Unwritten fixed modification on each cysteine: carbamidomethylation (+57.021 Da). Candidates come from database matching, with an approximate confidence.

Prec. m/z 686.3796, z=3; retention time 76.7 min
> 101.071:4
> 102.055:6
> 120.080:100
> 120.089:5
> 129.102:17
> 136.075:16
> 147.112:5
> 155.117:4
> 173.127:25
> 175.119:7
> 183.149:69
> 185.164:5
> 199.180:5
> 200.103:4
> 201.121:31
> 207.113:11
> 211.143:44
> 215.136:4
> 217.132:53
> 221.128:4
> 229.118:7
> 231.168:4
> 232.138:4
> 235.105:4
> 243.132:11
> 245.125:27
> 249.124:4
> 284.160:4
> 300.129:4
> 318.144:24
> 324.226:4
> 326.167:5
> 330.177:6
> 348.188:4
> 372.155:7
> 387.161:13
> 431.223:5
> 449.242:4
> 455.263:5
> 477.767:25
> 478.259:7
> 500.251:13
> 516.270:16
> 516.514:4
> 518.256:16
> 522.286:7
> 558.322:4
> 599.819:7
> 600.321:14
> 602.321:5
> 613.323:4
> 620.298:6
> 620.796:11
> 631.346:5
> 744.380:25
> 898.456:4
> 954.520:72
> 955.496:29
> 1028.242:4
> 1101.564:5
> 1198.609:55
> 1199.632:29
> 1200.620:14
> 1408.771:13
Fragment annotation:
| m/z | ion |
|---|---|
| 175.119 | y1 +R |
| 232.138 | y2 +G |
| 516.270 | y4 +FH |
| 744.380 | y6 +LD |
| 954.520 | y8 +PI |
| 477.767 | y8++ |
| 1101.564 | y9 +F |
| 599.819 | y10++ +P |
| 1408.771 | y12 +PI |
| 201.121 | b2 +LS |
| 348.188 | b3 +F |
| 449.242 | b4 +T |
| 330.177 | b3-H2O |
| 431.223 | b4-H2O |
| 518.256 | b5-H2O |
| 631.346 | b6-H2O |
| 173.127 | a2 |
| 324.226 | int IPI |
| 455.263 | int PIPF |
| 120.080 | imm. F |
Likeliest peptide: LSFTSIPIPFPILDFHGR
Conf.: confident, 99%
Could also be: none
Modifications: none
Formula: C100H149N23O24
Error: +1.2 ppm
Share of listed intensity explained: 39%
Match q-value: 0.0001
Observed mass: 2056.117 Da
Order taken from the database: L1-S2, S5-I6, P7-I8, P11-I12, L13-D14, F15-H16

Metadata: The analysed material came from Arabidopsis thaliana. Conditions of this sample: strain: Col-0; material: seedling nuclei; time: 15-day-old seedlings; medium: MS medium with 1% sucrose; extract: nuclear protein extract. The proteins had been digested by trypsin. The mass spectrometer used for acquisition was Q Exactive Plus.